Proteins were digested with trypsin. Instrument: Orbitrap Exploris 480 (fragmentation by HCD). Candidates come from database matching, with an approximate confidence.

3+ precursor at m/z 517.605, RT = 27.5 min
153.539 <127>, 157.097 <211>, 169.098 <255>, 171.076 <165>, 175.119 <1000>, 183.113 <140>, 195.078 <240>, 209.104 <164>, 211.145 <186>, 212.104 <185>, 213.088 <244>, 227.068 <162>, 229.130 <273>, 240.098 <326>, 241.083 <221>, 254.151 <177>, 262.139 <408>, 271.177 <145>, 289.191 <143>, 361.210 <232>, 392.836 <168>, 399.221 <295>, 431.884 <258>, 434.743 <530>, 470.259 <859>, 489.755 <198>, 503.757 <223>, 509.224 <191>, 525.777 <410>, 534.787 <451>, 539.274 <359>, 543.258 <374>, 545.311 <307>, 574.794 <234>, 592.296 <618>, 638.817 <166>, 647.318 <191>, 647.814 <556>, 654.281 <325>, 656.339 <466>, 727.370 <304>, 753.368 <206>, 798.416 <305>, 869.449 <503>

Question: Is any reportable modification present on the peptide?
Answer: No, none.

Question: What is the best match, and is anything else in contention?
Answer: ERDAAIAAAHAAAGQK (secure)

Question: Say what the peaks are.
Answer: b10++ 503.757 | b11++ 539.274 | b5 543.258 | y6 545.311 | b12++ 574.794 | b14++ 638.817 | b6 656.339 | b7 727.370 | b8 798.416 | b9 869.449

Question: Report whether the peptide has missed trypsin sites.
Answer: Cleavage was missed after R2, for a total of 1.